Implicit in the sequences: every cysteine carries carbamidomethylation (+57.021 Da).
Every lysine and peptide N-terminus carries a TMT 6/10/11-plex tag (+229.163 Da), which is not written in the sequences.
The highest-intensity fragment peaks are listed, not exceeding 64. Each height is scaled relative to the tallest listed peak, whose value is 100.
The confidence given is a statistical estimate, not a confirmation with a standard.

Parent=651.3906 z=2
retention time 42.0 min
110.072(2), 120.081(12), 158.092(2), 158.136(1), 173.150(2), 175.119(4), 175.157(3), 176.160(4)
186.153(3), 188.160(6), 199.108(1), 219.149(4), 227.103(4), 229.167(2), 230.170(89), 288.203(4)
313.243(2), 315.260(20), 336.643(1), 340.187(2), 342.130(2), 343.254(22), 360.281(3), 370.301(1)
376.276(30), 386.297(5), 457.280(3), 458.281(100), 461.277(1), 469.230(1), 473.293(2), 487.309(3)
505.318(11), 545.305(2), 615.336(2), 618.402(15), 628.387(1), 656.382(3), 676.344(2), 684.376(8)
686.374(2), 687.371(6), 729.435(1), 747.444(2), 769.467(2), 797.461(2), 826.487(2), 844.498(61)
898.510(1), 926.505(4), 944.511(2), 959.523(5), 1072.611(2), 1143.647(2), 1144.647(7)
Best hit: IDPELEK (prob. 85%); or LDPELEK (prob. 15%)
Mass alone cannot separate the I and L versions.
Calculated mass: 1300.7644 Da | Error: +1.7 ppm | Backbone bonds with an ion: 6 of 6 | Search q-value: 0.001
Fragment ions for the leading candidate:
110.072(2) ?, 120.081(12) ?, 158.092(2) ?, 158.136(1) ?, 173.150(2) ?, 175.119(4) ?, 175.157(3) ?, 176.160(4) ?
186.153(3) ?, 188.160(6) ?, 199.108(1) internal-PE-CO, 219.149(4) ?, 227.103(4) internal-PE, 229.167(2) ?, 230.170(89) tag ion, 288.203(4) ?
313.243(2) ?, 315.260(20) a_1, 336.643(1) ?, 340.187(2) internal-PEL, 342.130(2) internal-DPE, 343.254(22) b_1, 360.281(3) ?, 370.301(1) ?
376.276(30) y_1, 386.297(5) ?, 457.280(3) ?, 458.281(100) b_2, 461.277(1) ?, 469.230(1) internal-PELE, 473.293(2) ?, 487.309(3) y_2-H2O
505.318(11) y_2, 545.305(2) ?, 615.336(2) ?, 618.402(15) y_3, 628.387(1) ?, 656.382(3) a_4, 676.344(2) ?, 684.376(8) b_4
686.374(2) ?, 687.371(6) ?, 729.435(1) y_4-H2O, 747.444(2) y_4, 769.467(2) a_5, 797.461(2) b_5, 826.487(2) y_5-H2O, 844.498(61) y_5
898.510(1) a_6, 926.505(4) b_6, 944.511(2) ?, 959.523(5) y_6, 1072.611(2) ?, 1143.647(2) ?, 1144.647(7) ?

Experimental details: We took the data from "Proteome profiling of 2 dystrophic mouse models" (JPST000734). The sample under study is from Mus musculus. Sample details: strain: C57BL/6 background; material: tibialis anterior muscle; health: mixed: healthy and Duchenne muscular dystrophy models; time: 16 weeks of age; multiplexed genotypes: wild type, mdx, mdx52 (3 mice each); fraction: IEF fraction 26. Protein cleavage by trypsin. Data were collected with HCD fragmentation on Q Exactive.